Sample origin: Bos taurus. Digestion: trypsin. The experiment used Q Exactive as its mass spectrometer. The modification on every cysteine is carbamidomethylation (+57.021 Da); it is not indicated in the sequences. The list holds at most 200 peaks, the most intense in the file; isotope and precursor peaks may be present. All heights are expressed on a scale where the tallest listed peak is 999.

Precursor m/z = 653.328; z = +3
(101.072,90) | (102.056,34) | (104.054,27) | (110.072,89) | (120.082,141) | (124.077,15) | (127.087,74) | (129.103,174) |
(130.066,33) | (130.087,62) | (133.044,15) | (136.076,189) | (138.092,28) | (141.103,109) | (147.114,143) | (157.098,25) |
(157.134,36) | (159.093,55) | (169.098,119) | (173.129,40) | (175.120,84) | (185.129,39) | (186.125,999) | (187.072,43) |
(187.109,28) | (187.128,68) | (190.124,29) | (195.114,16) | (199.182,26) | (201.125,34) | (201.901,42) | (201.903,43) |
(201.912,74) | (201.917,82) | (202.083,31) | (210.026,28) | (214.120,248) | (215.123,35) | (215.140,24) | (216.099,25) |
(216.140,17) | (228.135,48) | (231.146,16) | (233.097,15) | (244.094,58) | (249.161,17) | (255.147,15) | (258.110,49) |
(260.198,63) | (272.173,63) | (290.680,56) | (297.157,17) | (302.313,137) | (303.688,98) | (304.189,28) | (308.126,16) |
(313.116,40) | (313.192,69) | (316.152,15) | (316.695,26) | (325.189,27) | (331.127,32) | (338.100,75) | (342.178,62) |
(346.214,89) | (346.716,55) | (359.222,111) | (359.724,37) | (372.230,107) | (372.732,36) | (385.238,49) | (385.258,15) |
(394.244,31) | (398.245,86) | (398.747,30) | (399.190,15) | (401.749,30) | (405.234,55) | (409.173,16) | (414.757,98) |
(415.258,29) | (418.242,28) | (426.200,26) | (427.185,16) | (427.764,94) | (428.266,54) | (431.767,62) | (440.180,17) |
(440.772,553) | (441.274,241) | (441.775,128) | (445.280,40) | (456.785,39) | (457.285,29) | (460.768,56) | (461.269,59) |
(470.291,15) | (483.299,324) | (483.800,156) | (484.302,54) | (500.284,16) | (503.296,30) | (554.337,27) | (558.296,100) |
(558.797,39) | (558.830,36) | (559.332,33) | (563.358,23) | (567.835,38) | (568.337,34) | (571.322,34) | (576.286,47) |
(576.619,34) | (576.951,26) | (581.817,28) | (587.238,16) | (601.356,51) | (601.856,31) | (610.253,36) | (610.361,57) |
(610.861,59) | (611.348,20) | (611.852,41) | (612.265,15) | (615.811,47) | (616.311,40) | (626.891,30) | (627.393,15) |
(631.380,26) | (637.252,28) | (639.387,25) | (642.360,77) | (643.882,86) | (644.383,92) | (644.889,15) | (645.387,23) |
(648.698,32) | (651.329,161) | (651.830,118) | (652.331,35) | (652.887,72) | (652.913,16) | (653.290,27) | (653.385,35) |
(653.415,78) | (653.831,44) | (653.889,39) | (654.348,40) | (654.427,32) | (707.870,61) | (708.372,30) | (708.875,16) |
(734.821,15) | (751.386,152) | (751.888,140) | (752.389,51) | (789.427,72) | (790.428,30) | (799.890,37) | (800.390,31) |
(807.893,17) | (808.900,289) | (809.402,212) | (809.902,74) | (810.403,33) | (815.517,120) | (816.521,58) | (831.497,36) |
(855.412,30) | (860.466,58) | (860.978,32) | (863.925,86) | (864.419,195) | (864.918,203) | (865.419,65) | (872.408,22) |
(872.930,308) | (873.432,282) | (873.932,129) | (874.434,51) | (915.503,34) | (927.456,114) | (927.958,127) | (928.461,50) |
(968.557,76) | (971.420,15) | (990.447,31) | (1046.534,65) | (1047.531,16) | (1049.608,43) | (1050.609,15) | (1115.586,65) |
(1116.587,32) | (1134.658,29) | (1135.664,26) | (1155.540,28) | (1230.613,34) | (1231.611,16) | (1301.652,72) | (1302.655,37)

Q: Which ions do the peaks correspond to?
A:
y(1) 147.114
y(2) 260.198
y(4) 445.280
y(8) 915.503
y(10) 1115.586
y(10)^2+ 558.296
y(11) 1230.613
y(11)^2+ 615.811
y(12) 1301.652
y(12)^2+ 651.329
y(13)^2+ 707.870
y(14)^2+ 751.386
y(15)^2+ 808.900
y(16)^2+ 872.930
b(2) 214.120
b(3) 342.178
y(1)-H2O 129.103
y(1)-NH3 130.087
y(15)-H2O^2+ 799.890
y(16)-H2O^2+ 863.925
y(16)-NH3^2+ 864.419
b(4)-NH3 440.180
a(2) 186.125
internal ADA 258.110
internal QDS-H2O 313.116
internal DSI 316.152
internal QDS 331.127
Q immonium 101.072
E immonium 102.056
a(2) M+1 187.128
b(2) M+1 215.123
y(10)^2+ M+1 558.797
y(11)^2+ M+1 616.311
y(12)^2+ M+1 651.830
y(12)^2+ M+2 652.331
y(13)^2+ M+1 708.372
y(13)^2+ M+2 708.875
y(14)^2+ M+1 751.888
y(14)^2+ M+2 752.389
y(15)-H2O^2+ M+1 800.390
y(15)^2+ M+1 809.402
y(15)^2+ M+2 809.902
y(15)^2+ M+3 810.403
y(16)-NH3^2+ M+1 864.918
y(16)-NH3^2+ M+2 865.419
y(16)^2+ M+1 873.432
y(16)^2+ M+2 873.932
y(16)^2+ M+3 874.434
y(10) M+1 1116.587
y(11) M+1 1231.611
y(12) M+1 1302.655

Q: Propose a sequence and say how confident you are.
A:
- NVQDSIADAEQRGENALK (99%)

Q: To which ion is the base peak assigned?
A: Assignment for m/z 186.125: a(2), i.e. the first 2 residues (NV), charge 1+, minus CO.

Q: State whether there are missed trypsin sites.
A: Total missed: 1 (after R12).